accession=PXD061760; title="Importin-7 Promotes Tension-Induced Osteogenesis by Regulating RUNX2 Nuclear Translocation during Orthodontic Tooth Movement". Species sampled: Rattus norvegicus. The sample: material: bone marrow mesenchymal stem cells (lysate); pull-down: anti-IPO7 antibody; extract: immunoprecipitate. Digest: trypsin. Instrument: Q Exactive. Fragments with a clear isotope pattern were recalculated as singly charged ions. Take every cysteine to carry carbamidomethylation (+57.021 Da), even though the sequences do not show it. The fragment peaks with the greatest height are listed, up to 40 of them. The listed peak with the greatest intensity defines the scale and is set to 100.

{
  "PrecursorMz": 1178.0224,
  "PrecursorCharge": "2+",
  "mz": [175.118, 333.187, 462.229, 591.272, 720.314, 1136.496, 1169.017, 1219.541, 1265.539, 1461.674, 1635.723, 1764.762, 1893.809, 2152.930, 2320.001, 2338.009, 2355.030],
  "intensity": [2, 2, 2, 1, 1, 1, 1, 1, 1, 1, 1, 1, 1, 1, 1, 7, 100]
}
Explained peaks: 2355.030 = precursor | 175.118 = y1 | 333.187 = y3 | 462.229 = y4 | 591.272 = y5 | 720.314 = y6 | 1635.723 = b13 | 1219.541 = y10 | 1169.017 = precursor-H2O^2 | 1265.539 = b10 | 1136.496 = b9 | 1764.762 = b14 | 1893.809 = b15 | 1461.674 = y12
Best match: MQQNIQELEEQLEEEESAR, carrying a sodium ion in place of a proton (+21.982 Da) at an undetermined site
Chance of being right: 0.40
Observed mass: 2354.030 Da